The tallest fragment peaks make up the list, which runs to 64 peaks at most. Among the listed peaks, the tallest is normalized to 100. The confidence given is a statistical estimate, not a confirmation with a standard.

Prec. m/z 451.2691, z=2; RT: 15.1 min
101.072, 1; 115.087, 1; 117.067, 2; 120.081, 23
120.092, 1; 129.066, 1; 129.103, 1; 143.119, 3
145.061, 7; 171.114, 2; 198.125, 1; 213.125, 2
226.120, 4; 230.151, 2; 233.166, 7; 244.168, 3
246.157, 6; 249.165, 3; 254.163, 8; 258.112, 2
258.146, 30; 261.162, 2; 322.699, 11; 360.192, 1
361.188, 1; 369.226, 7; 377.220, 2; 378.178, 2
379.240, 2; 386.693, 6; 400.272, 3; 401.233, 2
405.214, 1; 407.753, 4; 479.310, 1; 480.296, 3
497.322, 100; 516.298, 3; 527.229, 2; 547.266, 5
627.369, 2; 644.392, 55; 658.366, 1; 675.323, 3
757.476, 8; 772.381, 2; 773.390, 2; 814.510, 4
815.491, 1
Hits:
  SGLFPRPK (99%)
Elemental formula: C42H68N12O10; Precursor mass error: +6.1 ppm; Matched intensity: 83%; Bond coverage: 6 of 7; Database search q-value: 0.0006; Protein match: Methylenetetrahydrofolate reductase (SAMN02745219_00964, A0A1M6DLP4); Location: 298-305; Precursor neutral mass: 900.524 Da
Assigned peaks: 497.322 is y4; 644.392 is y5; 258.146 is b3; 120.081 is imm F; 322.699 is y5++; 757.476 is y6; 254.163 is int. PR; 233.166 is int. LF-CO; 145.061 is b2; 407.753 is y7++; 400.272 is y3; 249.165 is y4++; 480.296 is y4-NH3; 143.119 is int. GL-CO; 244.168 is y2; 117.067 is a2; 377.220 is a4; 401.233 is int. FPR; 261.162 is int. LF; 627.369 is y5-NH3; 379.240 is y6++; 230.151 is a3; 171.114 is int. GL; 479.310 is y4-H2O; 405.214 is b4; 129.103 is y1-H2O; 658.366 is b6

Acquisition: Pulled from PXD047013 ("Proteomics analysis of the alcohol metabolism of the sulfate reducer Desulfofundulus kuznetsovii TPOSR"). This sample is of Desulfofundulus sp. TPOSR origin. Recorded for this sample: strain: TPOSR (DSM 110707); genome: GCF_011393055.1; material: cells; treatment: methanol (20 mM) as electron donor; time: mid-exponential phase. Digestion of the proteins employed trypsin. Peptides were fragmented with HCD and the spectra were recorded on Orbitrap Exploris 480.